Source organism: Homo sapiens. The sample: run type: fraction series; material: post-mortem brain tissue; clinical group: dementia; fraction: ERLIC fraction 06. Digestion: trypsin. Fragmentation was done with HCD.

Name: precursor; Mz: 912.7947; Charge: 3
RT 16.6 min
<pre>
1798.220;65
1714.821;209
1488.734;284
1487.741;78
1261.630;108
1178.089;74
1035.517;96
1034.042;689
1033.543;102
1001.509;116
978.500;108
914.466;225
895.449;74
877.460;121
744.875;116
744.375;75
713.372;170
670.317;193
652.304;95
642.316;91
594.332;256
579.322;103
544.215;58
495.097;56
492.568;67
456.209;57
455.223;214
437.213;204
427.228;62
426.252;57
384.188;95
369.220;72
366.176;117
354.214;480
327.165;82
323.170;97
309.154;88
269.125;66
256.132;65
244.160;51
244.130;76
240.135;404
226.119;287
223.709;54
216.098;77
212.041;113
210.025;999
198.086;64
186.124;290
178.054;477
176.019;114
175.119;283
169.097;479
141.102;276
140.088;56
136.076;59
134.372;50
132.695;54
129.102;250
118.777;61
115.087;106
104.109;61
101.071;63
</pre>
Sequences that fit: {"GSAPAASQPAGKPQPGPSTATGPQ[Deamidated]PAGPPR": "90%"}
Mods: deamidation on Q24
Precursor error: -0.2 ppm
Matched intensity: 46%
Bond coverage: 11 of 29
Protein: Protein bassoon (BSN, Q9UPA5)
Measured neutral mass: 2735.362 Da
Matched peaks: 1034.042 = y22^2; 354.214 = int(KPQ); 240.135 = int(APA); 226.119 = int(PAG); 1488.734 = y16; 175.119 = y1; 594.332 = y6; 455.223 = b6; 437.213 = b6-H2O; 670.317 = b8; 877.460 = y9; 366.176 = b5-H2O; 744.875 = y16^2; 978.500 = y10; 579.322 = int(PAGKPQ); 323.170 = int(PQP); 384.188 = b5; 652.304 = b8-H2O; 327.165 = int(SAPA); 216.098 = b3; 369.220 = y3; 256.132 = int(SAP); 198.086 = b3-H2O; 101.071 = imm(Q); 427.228 = a6; 426.252 = y4